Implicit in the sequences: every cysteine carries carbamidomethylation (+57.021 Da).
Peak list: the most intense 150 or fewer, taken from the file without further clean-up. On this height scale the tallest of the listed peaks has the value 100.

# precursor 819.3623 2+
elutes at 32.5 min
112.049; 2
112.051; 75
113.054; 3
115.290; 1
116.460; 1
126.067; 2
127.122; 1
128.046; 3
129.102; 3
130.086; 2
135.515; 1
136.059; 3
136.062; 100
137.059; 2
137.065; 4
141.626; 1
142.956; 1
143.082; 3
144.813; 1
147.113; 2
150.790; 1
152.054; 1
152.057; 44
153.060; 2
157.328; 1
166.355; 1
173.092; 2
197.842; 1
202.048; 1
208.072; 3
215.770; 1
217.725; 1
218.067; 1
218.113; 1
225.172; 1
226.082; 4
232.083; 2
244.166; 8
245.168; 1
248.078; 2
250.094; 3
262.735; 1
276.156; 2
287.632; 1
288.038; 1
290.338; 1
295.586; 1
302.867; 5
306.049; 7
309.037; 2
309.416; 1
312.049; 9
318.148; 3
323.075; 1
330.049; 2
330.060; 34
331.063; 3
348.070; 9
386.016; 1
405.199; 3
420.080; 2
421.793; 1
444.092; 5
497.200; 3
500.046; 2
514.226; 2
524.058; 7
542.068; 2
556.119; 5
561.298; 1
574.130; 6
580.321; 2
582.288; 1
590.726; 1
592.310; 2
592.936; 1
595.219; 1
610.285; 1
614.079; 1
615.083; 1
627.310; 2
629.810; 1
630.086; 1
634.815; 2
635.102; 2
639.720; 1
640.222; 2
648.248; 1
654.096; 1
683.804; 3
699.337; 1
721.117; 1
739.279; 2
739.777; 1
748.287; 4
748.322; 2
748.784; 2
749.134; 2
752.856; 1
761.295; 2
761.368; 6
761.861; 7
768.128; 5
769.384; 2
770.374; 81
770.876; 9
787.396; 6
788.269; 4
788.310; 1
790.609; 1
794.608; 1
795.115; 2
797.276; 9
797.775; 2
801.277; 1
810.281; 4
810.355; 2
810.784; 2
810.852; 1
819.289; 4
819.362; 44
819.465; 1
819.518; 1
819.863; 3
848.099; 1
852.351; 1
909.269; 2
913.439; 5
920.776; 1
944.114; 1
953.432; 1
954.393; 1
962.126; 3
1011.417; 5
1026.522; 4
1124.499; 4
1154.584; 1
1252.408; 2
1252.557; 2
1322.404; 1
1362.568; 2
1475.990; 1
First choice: AAENGALGS[Phospho]PEREEK 99%
Modified residues: phosphorylation on S9
Theoretical neutral mass: 1636.7094 Da
Error: +0.4 ppm
Intensity explained: 29%
Bonds covered: 11 of 14
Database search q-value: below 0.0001
Protein: Serine/threonine-protein kinase LMTK3 (LMTK3, Q96Q04)
Protein's organism: Homo sapiens
Stretches of unproven order: G5-A6, P10-E11
Ions assigned:
* 129.102 = y1-H2O
* 130.086 = y1-NH3
* 143.082 = b2
* 147.113 = y1
* 276.156 = y2
* 405.199 = y3
* 497.200 = b6-NH3
* 514.226 = b6
* 561.298 = y4
* 610.285 = b7-NH3
* 627.310 = b7
* 634.815 = y12-H3PO4 2+
* 683.804 = y12 2+
* 699.337 = y13-H3PO4 2+
* 748.322 = y13 2+
* 769.384 = y6-H2O
* 770.374 = precursor-H3PO4 2+
* 770.876 = precursor-H3PO4 2+ isotope
* 787.396 = y6
* 810.355 = precursor-H2O 2+
* 810.852 = precursor-H2O 2+ isotope
* 819.362 = precursor 2+
* 819.863 = precursor 2+ isotope
* 913.439 = y8-H3PO4
* 954.393 = y7
* 1011.417 = y8
* 1026.522 = y9-H3PO4
* 1124.499 = y9
* 1154.584 = y11-H3PO4
* 1252.557 = y11
* 1362.568 = b13

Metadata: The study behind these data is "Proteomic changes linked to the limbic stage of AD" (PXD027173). This sample is of Homo sapiens origin. Recorded for this sample: material: brain tissue, entorhinal cortex; clinical group: Alzheimer's disease (Braak stage III-IV); extract: Fe(III)-IMAC phosphopeptide enrichment. Protein digestion was performed with trypsin. Instrument used: Q Exactive HF. Fragmentation used: HCD.